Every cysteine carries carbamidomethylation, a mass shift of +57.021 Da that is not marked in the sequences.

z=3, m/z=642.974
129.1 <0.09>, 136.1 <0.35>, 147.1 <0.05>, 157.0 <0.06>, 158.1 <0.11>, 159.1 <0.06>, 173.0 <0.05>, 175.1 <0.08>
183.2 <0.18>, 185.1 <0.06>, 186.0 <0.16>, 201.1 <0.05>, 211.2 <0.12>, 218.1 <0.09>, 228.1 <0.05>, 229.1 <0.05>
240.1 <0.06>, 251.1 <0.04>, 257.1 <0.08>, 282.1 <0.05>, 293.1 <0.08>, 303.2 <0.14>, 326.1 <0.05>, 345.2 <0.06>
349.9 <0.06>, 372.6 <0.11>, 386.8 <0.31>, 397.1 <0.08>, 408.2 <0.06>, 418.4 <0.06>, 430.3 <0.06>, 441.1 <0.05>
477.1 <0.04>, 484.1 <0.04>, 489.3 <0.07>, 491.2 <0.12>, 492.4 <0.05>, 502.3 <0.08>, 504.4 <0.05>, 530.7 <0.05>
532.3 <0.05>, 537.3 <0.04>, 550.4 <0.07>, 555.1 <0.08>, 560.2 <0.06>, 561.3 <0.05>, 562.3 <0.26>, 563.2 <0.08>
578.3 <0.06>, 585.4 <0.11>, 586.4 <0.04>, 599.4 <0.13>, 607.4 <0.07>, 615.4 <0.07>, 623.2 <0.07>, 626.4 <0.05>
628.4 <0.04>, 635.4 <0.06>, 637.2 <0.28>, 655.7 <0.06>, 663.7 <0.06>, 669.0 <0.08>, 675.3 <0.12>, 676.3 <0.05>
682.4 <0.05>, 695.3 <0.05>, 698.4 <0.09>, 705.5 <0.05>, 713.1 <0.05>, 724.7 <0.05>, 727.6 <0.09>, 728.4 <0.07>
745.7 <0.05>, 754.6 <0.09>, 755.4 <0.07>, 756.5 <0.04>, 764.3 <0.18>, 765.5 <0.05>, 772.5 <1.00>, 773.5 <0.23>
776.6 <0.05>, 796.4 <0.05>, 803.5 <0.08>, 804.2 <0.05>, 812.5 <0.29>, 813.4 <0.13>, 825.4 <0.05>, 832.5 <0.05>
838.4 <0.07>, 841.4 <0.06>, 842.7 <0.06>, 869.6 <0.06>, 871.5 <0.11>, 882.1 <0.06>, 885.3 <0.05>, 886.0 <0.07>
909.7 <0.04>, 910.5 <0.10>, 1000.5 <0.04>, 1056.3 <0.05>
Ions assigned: 129.1: y1-H2O or b3++ | 136.1: Y immonium | 147.1: y1 | 158.1: a2 | 186.0: b2 | 218.1: y2 | 240.1: b3-NH3 | 257.1: b3 | 326.1: b4-H2O | 386.8: y8++ | 397.1: b5-H2O | 491.2: y5 | 492.4: y5 M+1 | 562.3: y6 | 563.2: y6 M+1 | 637.2: precursor-H2O+++ | 675.3: y7 | 676.3: y7 M+1 | 764.3: b8 | 765.5: b8 M+1 | 772.5: y8 | 773.5: y8 M+1 | 871.5: y9 | 1000.5: y10
Best candidate: NAASAYADYEVPLAGSEAK
ID confidence: 99%
Calculated monoisotopic mass: 1925.9007 Da | Matched intensity: 43% | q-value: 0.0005 | From protein: TonB-dependent receptor (N4G62_03920, A0ABU5LMK3) | Precursor neutral mass: 1925.900 Da | Order not shown by the fragments: N1-A2, S4-D8, G15-E17

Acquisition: The study's record names Rhizobium sp. Leaf68 and Sphingomonas sp. Leaf257. Two leaf commensal bacteria, Sphingomonas Leaf257 and Rhizobium Leaf68, were recovered from Arabidopsis phyllosphere after mono- or co-colonization and their proteomes compared. Growth on agar served as a reference to in planta conditions. The aim was to test whether co-occurrence shifts proteome allocation. Enzymatic digestion was performed using trypsin. Fragmentation: HCD; instrument: Orbitrap Fusion. MS2 resolution: low (0.5 m/z tolerance).